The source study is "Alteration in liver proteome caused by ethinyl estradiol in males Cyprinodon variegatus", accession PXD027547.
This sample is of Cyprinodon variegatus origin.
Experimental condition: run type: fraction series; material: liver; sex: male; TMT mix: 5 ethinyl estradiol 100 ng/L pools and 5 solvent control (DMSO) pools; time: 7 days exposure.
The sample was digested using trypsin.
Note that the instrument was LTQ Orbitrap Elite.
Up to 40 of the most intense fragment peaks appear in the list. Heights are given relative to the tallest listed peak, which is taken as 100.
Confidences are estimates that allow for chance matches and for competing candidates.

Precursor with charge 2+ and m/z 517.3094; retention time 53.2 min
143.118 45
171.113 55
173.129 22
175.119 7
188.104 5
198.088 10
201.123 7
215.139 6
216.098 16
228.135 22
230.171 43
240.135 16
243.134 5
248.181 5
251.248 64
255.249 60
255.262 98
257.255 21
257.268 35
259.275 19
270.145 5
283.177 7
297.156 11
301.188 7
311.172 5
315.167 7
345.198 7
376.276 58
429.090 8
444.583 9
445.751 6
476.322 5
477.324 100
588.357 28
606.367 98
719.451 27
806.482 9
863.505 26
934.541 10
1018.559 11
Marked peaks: 143.118 -> a2 | 171.113 -> b2 | 173.129 -> int SL-CO | 198.088 -> int AGS-H2O | 201.123 -> int SL | 215.139 -> int LE-CO | 216.098 -> int AGS | 228.135 -> b3 | 230.171 -> cleaved tag | 243.134 -> int LE | 297.156 -> b4-H2O | 315.167 -> b4 | 376.276 -> y1 | 477.324 -> y2 | 588.357 -> y3-H2O | 606.367 -> y3 | 719.451 -> y4 | 806.482 -> y5 | 863.505 -> y6 | 934.541 -> y7
Proposed peptides: {"VAGSLETK(tmt)": 0.99}
Modifications: a TMT 6/10/11-plex tag on K8
Chemical formula: C42[13C]4H81N10[15N]O15
Backbone bonds with an ion: 7 of 7
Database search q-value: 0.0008
Observed mass: 1032.604 Da
Order not shown by the fragments: none